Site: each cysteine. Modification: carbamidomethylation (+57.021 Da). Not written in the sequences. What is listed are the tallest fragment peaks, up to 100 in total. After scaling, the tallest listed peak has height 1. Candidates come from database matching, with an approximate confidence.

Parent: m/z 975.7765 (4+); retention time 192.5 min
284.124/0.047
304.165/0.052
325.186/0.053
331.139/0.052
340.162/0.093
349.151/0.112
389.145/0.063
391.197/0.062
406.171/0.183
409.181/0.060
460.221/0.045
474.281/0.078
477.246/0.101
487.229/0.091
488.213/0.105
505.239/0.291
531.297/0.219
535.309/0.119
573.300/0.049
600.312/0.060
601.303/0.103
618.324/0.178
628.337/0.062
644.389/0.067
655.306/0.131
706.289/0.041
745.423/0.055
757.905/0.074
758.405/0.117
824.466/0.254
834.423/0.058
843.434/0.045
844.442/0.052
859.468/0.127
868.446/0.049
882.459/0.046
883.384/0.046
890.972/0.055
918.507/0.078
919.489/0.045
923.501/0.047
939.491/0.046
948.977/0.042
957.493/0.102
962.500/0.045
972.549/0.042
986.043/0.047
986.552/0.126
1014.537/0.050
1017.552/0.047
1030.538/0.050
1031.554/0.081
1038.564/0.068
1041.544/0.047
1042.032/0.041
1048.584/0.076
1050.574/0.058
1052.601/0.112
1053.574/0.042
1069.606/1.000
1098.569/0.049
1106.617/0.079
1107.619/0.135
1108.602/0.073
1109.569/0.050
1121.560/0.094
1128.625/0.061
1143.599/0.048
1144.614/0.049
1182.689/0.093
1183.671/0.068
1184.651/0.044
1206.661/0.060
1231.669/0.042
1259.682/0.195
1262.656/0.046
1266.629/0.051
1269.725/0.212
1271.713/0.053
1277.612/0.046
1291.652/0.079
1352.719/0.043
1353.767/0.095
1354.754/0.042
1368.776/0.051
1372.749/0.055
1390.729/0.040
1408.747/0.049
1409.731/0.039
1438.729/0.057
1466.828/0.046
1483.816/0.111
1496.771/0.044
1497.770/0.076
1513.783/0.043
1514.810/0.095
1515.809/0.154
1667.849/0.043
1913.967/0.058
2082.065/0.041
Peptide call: NSFGVIPSTPLAIHTPLMPNQSIDVSLPLNTLGPVMK via the M+1 peak (0.85)
Theoretical neutral mass: 3898.0737 Da
Explained intensity: 46%
Bond coverage: 15 of 36
Protein: AP-2 complex subunit beta (AP2B1, P63010)
Residues: 760-796
Protein's organism: Homo sapiens
Precursor neutral mass: 3899.077 Da (M+1 peak)
Stretches of unproven order: N1-F3, P7-I23, P34-K37
Ion assignments: 304.165 is int. FGV | 325.186 is int. PLN | 331.139 is b(3)-H2O | 340.162 is int. PNQ | 349.151 is b(3) | 389.145 is b(4)-NH3 | 391.197 is int. SFGV | 406.171 is b(4) | 474.281 is y(4) | 477.246 is a(5) | 487.229 is b(5)-H2O | 488.213 is b(5)-NH3 | 505.239 is b(5) | 531.297 is y(5) | 535.309 is y(10)++ | 600.312 is b(6)-H2O | 601.303 is b(6)-NH3 | 618.324 is b(6) | 644.389 is y(6) | 655.306 is int. PNQSID | 745.423 is y(7) | 859.468 is y(8) | 972.549 is y(9) | 1069.606 is y(10) | 1143.599 is b(22)-NH3++ | 1182.689 is y(11) | 1269.725 is y(12) | 1368.776 is y(13) | 1483.816 is y(14)

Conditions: Sample: Homo sapiens. Protein cleavage by trypsin. Peptide fragmentation: HCD.